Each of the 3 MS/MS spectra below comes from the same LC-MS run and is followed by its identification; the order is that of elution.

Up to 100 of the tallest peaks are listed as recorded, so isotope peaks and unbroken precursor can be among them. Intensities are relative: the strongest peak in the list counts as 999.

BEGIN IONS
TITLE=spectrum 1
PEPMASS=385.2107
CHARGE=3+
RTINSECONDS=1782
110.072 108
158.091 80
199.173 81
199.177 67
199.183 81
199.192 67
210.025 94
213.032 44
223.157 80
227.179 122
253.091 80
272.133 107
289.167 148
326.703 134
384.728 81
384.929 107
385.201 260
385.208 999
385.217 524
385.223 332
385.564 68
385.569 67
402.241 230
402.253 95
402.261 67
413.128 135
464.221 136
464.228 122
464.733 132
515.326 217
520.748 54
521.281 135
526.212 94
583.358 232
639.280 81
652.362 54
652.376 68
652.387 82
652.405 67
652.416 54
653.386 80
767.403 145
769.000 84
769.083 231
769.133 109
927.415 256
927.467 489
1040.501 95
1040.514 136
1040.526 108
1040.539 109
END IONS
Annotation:
ion	m/z
y2	289.167
y3	402.241
y4	515.326
y5	652.387
y5++	326.703
y6	767.403
y7++	464.228
y8	1040.526
b2	227.179
b5	639.280
y1-NH3	158.091
y2-NH3	272.133
a2	199.183
precursor+++	385.208
immonium H	110.072
y7++ isotope	464.733
Leading candidate: LIC(cam)DHIINR
How sure: very strong, 99%
Formula: C49H84N16O14S

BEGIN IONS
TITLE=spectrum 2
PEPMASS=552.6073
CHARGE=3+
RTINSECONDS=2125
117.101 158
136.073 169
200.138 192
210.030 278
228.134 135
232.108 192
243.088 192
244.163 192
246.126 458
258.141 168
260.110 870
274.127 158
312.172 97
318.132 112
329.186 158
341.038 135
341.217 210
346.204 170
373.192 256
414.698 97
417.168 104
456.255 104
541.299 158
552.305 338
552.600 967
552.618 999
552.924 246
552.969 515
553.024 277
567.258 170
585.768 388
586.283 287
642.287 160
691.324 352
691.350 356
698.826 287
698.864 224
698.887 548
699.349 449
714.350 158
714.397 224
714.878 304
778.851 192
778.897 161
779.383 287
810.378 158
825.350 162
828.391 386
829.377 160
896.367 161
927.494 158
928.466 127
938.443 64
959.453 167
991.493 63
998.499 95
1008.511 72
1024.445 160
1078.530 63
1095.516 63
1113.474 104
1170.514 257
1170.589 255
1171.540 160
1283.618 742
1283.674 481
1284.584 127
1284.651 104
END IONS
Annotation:
ion	m/z
y3	346.204
y6	691.324
y7	828.391
y7++	414.698
y9	998.499
y11++	585.768
y12	1283.618
y13++	698.864
b2	260.110
b3	373.192
y2-NH3	258.141
y3-NH3	329.186
y5-H2O	586.283
y7-H2O	810.378
y10-H2O	1095.516
a2	232.108
Leading candidate: VC(cam)ILGDAVHSEEAQK
How sure: very strong, 99%
Formula: C69H114N20O25S

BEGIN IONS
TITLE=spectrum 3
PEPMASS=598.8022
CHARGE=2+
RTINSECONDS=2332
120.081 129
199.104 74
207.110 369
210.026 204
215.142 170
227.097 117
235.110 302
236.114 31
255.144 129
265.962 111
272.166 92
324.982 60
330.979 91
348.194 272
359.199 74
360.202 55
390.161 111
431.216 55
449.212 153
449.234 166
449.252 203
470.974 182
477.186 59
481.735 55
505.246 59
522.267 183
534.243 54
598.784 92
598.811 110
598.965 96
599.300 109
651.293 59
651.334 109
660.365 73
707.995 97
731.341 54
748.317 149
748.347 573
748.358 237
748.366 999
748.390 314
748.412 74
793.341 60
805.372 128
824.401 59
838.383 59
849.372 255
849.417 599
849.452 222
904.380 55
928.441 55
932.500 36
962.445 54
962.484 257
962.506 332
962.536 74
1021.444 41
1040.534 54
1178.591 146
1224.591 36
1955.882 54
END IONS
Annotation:
ion	m/z
y3	359.199
y4	522.267
y6	748.366
y7	849.417
y8	962.484
b2	235.110
b3	348.194
b4	449.234
b7	838.383
y2-NH3	255.144
y4-NH3	505.246
y6-NH3	731.341
a2	207.110
immonium F	120.081
b2 isotope	236.114
Leading candidate: SFITPEYSPR
How sure: very strong, 99%
Formula: C55H81N13O17

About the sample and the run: Digestion protease: trypsin.